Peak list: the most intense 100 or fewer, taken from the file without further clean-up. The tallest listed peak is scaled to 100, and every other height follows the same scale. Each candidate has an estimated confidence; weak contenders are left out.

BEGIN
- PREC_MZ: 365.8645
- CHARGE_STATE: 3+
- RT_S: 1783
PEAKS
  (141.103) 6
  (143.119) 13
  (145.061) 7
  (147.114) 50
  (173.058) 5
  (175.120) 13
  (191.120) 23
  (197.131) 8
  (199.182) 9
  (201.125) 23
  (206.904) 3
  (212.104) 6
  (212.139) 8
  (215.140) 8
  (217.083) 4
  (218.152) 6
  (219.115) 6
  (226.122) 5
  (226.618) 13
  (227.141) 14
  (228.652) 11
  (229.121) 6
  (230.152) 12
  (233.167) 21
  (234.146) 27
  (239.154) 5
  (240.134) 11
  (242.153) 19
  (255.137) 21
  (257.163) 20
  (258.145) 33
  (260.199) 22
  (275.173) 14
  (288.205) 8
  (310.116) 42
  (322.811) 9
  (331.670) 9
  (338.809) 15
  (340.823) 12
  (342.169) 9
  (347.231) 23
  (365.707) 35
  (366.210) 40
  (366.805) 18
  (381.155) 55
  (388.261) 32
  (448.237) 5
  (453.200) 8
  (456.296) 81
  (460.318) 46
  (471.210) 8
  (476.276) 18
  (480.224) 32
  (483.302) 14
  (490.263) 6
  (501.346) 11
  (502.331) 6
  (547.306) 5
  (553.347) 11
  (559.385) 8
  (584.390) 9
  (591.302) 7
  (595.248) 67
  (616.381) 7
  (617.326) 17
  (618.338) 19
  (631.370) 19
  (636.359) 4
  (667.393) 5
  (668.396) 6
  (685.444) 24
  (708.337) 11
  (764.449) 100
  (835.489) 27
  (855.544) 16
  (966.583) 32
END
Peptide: [+57.0215]-DHAVDLIQK
Estimated probability: 60%
Alternative assignments: DH[+57.0215]AVDLIQK (30%)
Precursor neutral mass: 1094.572 Da
Annotated peaks (best match): y1 +K = 147.114, y2 +Q = 275.173, y3 +I = 388.261, y4 +L = 501.346, y5 +D = 616.381, y6+++ +V = 239.154, b1 +[+57.0215]-D = 173.058, b2 +H = 310.116, b3 +A = 381.155, b4 +V = 480.224, b5 +D = 595.248, b6 +L = 708.337, y2-H2O = 257.163, y2-NH3 = 258.145, a1 = 145.061

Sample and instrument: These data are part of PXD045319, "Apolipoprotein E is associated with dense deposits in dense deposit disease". Derived from Homo sapiens. Recorded for this sample: material: laser-microdissected glomeruli (FFPE kidney biopsy); clinical group: dense deposit disease. Proteins were digested with trypsin.